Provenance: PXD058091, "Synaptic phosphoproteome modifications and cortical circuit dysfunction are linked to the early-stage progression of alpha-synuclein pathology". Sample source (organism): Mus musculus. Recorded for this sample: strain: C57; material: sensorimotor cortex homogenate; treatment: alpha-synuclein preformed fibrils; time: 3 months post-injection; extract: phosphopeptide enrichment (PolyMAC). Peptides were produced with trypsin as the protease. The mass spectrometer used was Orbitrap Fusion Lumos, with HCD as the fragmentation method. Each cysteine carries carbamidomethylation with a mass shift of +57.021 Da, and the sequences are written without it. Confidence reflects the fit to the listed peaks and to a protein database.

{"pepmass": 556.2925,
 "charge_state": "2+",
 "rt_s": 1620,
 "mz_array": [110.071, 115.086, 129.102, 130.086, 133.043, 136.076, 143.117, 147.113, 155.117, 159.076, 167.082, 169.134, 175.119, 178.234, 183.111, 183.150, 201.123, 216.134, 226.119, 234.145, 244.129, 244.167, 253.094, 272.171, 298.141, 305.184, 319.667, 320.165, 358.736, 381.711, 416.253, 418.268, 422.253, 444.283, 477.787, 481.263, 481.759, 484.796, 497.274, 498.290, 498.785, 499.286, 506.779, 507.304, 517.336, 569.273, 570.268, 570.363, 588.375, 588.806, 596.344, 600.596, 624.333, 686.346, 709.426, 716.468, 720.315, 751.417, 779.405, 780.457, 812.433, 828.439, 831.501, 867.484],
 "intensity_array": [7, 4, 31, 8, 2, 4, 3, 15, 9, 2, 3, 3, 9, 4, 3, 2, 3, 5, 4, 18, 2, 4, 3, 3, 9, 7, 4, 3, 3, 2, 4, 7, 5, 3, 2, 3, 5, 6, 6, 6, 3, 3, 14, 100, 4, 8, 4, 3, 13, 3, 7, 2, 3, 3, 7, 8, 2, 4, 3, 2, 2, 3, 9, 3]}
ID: S(+79.97)IDKAVLASK (prob. 99%)
Chemical formula: C45H83N12O18P | Monoisotopic mass: 1110.5686 Da | Precursor error: +1.7 ppm | Bonds covered: 8 of 9 | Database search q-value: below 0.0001 | Taxon: Mus musculus | Residues whose order the peaks leave open: S1-I2
Fragment annotation: y1 +K at 147.11 | y2 +S at 234.15 | y3 +A at 305.18 | y4 +L at 418.27 | y5 +V at 517.34 | y6 +A at 588.38 | y7 +K at 716.47 | y7++ at 358.74 | y8 +D at 831.50 | y8++ at 416.25 | y1-H2O at 129.10 | y1-NH3 at 130.09 | y2-H2O at 216.13 | y6-H2O at 570.36 | b2-H3PO4 at 183.11 | b3-H3PO4 at 298.14 | b5-H3PO4 at 497.27 | b6-H3PO4 at 596.34 | b7-H3PO4 at 709.43 | b8-H3PO4 at 780.46 | b9-H3PO4 at 867.48 | a2 at 253.09 | precursor-H3PO4++ at 507.30 | int. AS at 159.08 | int. DK at 244.13